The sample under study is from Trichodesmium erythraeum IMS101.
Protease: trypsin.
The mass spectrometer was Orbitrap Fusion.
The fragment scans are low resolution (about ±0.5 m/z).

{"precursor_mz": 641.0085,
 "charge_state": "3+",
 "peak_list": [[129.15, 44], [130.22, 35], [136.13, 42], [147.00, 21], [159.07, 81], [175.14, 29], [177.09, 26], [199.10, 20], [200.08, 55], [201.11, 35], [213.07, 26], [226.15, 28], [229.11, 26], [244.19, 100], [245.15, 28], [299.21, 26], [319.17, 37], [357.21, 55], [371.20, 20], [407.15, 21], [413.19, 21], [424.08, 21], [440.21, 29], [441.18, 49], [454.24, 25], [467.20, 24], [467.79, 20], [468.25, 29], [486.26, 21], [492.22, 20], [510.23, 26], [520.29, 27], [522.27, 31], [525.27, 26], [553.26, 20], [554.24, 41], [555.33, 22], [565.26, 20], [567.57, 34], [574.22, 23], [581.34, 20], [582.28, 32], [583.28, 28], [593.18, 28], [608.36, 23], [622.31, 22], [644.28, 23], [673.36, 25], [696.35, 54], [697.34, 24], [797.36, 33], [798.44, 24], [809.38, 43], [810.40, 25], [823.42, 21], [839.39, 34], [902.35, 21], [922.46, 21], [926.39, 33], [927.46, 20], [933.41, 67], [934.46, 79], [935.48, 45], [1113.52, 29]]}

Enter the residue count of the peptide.
The peptide has 15 residues.

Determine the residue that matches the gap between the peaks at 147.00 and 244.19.
The match is proline (P): gap 97.19, residue mass 97.05.

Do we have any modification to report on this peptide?
None to report.

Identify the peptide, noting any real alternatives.
IDKEPLLWENYYLPK (high, 99%)

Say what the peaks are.
y2 244.19
imm W 159.07
y3 or b3 357.21
b6 696.35
y1-H2O 129.15
b7 809.38
imm Y 136.13
b13++ 839.39
y6 797.36
y7 926.39
b4-H2O 468.25
y2-H2O 226.15
y4 520.29
b2 229.11
b7 isotope 810.40
b6 isotope 697.34
y1 147.00
b4 486.26
b5-H2O or y13+++ 565.26
y7 isotope 927.46

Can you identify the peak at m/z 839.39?
m/z 839.39, ion b13++, the first 13 residues (IDKEPLLWENYYL), charge 2+.

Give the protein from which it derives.
Uncharacterized protein (Tery_1707, Q114V2), residues 946 to 960.

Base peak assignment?
m/z 244.19 is labelled y2, which refers to the last 2 residues (PK), charge 1+.